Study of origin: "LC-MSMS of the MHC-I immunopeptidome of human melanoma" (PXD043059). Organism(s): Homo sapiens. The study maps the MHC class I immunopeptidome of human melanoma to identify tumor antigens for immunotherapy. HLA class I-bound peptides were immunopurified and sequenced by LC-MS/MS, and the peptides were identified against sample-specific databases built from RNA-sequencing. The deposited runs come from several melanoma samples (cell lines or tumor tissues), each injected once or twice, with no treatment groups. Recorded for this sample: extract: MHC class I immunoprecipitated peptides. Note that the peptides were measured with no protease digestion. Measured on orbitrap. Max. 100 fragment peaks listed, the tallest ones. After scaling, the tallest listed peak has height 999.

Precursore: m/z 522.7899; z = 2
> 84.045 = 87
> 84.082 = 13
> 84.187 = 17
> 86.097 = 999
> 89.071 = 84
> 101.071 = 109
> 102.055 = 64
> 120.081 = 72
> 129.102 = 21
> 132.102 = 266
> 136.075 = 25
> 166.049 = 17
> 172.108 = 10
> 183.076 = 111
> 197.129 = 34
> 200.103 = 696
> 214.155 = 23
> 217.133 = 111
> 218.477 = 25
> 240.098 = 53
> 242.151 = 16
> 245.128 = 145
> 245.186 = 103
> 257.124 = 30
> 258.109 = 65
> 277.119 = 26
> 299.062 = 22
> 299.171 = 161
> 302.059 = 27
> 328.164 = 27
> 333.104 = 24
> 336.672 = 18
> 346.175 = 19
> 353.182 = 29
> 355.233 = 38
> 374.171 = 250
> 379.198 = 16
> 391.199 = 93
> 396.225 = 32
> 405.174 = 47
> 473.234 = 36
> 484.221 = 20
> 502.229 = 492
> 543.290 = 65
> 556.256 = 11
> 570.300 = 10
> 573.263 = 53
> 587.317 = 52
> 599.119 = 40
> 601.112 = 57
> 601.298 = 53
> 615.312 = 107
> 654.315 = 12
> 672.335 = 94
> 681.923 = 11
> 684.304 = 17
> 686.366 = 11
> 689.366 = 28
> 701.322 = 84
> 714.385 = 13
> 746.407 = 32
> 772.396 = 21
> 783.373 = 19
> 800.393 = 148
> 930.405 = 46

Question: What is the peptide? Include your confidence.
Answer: AQVPFEQIL
Reliability: 99%
Other contenders: n/a

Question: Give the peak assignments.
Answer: 132.102: y1, 245.186: y2, 746.407: y6, 200.103: b2, 299.171: b3, 396.225: b4, 543.290: b5, 672.335: b6, 800.393: b7, 355.233: y3-H2O, 183.076: b2-NH3, 379.198: b4-NH3, 783.373: b7-NH3, 172.108: a2, 772.396: a7, 197.129: internal-VP, 214.155: internal-QI-CO, 217.133: internal-PF-CO, 240.098: internal-EQ-H2O, 242.151: internal-QI, 245.128: internal-PF, 258.109: internal-EQ, 277.119: internal-FE, 374.171: internal-PFE, 405.174: internal-FEQ, 502.229: internal-PFEQ, 615.312: internal-PFEQI, 84.045: imm E-H2O, 86.097: imm L/I, 101.071: imm Q, 102.055: imm E, 120.081: imm F

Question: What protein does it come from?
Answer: Calcium and integrin-binding protein 1 (CIB1, Q99828), residues 51 to 59.